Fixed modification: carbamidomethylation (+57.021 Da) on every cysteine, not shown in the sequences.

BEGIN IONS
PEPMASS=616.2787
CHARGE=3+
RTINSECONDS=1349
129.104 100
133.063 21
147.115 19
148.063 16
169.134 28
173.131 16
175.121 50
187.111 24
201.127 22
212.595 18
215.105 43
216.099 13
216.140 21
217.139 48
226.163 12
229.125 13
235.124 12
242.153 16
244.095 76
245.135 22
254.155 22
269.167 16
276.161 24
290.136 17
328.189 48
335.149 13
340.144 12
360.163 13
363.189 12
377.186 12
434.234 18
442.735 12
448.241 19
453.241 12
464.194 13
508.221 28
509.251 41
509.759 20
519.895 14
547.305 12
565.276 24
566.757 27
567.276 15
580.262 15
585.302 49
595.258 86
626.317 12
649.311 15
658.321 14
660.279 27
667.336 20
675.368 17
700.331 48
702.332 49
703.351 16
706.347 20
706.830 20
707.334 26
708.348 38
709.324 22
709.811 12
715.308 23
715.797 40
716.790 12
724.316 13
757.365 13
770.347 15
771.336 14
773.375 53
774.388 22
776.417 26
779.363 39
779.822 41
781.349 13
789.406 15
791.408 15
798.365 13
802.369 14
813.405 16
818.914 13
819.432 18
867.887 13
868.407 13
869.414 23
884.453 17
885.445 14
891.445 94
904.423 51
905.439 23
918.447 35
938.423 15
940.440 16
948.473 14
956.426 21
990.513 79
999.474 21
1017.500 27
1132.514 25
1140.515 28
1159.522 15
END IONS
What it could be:
1. GTIQQCCDAIDHLCR: 90%
Modified residues: only the fixed ones | Calculated monoisotopic mass: 1845.7920 Da | Precursor error: +12.0 ppm | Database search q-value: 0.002
Annotated peaks:
175.121	y1
448.241	y3
585.302	y4
700.331	y5
884.453	y7
442.735	y7^2+
999.474	y8
1159.522	y9
580.262	y9^2+
660.279	y10^2+
724.316	y11^2+
715.308	y11-H2O^2+
715.797	y11-NH3^2+
779.822	y12-NH3^2+
254.155	b3-H2O

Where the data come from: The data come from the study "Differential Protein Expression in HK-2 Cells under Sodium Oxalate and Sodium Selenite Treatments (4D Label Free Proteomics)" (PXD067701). Organism of origin: Homo sapiens. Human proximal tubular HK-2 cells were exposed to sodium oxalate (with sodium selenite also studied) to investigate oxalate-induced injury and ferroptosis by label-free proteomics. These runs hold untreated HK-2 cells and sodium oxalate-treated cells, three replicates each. Digestion protease: trypsin. The instrument was Q Exactive, and the fragmentation method was HCD.